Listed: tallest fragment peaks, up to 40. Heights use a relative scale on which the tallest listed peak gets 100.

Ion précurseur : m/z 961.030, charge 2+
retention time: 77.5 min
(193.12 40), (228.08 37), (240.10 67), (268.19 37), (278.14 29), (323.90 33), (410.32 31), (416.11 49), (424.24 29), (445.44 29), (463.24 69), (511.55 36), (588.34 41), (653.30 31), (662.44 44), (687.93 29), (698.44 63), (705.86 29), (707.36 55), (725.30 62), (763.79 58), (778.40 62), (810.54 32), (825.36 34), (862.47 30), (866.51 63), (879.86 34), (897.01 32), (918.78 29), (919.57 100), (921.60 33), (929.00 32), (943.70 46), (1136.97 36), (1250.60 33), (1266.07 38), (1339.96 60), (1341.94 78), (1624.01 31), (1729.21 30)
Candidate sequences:
1) LAQEHQLVQLSTGDILR | tentative, 60%
2) none of these | tentative, 40%
Labelled peaks: 424.24 b4-H2O, 707.36 b6, 919.57 b8

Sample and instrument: Protein cleavage by trypsin. Fragmentation: HCD. Fragment masses are of low resolution, good to about 0.5 m/z.